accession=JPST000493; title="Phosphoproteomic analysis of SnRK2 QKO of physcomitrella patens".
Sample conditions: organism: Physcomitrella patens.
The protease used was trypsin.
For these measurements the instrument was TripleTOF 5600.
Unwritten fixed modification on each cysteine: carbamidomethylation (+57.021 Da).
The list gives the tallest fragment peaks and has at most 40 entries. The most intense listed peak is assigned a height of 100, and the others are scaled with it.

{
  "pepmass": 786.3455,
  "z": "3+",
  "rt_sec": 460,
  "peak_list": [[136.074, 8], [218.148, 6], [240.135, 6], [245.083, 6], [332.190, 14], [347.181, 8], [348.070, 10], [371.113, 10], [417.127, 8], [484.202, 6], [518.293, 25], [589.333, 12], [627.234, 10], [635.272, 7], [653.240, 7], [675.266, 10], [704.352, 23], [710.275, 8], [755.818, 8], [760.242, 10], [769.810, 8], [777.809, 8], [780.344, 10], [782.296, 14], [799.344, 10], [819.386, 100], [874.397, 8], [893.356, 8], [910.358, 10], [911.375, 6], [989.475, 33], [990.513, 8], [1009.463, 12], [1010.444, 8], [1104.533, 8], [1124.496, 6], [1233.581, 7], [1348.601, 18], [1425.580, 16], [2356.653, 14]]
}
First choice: VSNNGYM[Oxidation]QVDEDGIDDASVNAK
Probability correct: 0.99
Modifications: oxidation on M7 | Elemental formula: C95H149N27O41S | Precursor error: +0.9 ppm | Intensity explained: 61% | Cleavages seen: 13 of 21 | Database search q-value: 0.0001 | Neutral mass: 2356.015 Da
Annotation:
218.15: y2
332.19: y3
518.29: y5
589.33: y6
704.35: y7
819.39: y8
989.48: y10
1104.53: y11
1233.58: y12
1348.60: y13
635.27: b6
910.36: b8
1425.58: b13
893.36: b8-17
780.34: p-18^3
417.13: internal DEDG
136.07: imm. Y